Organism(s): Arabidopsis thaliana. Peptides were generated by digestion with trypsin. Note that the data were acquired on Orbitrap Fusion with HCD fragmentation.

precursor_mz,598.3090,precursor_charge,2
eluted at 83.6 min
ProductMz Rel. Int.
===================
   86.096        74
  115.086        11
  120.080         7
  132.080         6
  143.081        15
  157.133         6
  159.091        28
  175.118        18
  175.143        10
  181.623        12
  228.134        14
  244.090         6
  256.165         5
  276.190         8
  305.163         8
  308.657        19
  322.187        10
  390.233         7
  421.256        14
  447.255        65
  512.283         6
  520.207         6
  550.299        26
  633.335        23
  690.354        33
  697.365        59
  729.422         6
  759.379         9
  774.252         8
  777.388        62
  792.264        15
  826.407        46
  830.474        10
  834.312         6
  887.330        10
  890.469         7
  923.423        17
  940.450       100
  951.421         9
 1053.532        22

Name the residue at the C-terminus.
R = arginine.

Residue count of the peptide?
Residues: 10.

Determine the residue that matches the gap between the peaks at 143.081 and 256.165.
The spacing comes out at 113.084. That corresponds to leucine or isoleucine (L/I), residue mass 113.084.

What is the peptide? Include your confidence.
- AAINEFEVFR 99%

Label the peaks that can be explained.
940.450 y7, 86.096 imm. L/I, 697.365 y5, 826.407 y6, 550.299 y4, 1053.532 y8, 175.118 y1, 923.423 y7-NH3, 143.081 b2, 228.134 IN internal, 421.256 y3, 115.086 a2, 322.187 y2, 305.163 y2-NH3, 120.080 imm. F, 244.090 NE internal, 520.207 NEFE internal, 256.165 b3

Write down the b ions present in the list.
b2 and b3.

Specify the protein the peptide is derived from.
GTP-binding protein OBGC, chloroplastic (OBGL, Q8L7L0), residues 580 to 589; it is shared, with other genes numbering 1.

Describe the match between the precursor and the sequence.
Since the calculated m/z is 598.3089, the error works out to +0.1 ppm.